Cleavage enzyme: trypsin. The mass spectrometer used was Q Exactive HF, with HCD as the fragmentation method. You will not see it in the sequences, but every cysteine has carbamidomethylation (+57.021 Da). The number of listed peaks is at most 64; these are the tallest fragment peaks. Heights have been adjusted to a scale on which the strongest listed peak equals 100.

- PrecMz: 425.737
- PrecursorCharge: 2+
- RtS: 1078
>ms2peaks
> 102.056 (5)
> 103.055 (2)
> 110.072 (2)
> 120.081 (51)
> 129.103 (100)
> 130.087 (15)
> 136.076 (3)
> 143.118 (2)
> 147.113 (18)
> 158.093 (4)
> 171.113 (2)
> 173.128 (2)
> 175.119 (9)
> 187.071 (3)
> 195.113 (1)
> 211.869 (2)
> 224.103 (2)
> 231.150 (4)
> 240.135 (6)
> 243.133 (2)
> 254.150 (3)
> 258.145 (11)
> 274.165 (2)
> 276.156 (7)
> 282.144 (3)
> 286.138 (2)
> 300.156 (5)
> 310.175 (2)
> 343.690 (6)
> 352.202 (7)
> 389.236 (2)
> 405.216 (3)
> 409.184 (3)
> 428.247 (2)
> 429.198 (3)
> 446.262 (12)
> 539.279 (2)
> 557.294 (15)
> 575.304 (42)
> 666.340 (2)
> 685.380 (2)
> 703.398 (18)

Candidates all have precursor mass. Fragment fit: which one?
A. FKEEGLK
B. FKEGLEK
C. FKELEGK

Candidate B. Matched fragment ions of the b and y series: 6 for A, 8 for B and 6 for C.

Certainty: 98%
Fragment assignments:
102.056: immonium E
120.081: immonium F
129.103: y(1)-H2O
130.087: y(1)-NH3
143.118: GL-CO internal
147.113: y(1)
171.113: GL internal
187.071: EG internal
243.133: LE internal
258.145: y(2)-H2O
276.156: y(2)
282.144: EGL-H2O internal
300.156: EGL internal
343.690: y(6)-NH3++
352.202: y(6)++
389.236: y(3)
405.216: b(3)
428.247: y(4)-H2O
429.198: EGLE internal
446.262: y(4)
557.294: y(5)-H2O
575.304: y(5)
703.398: y(6)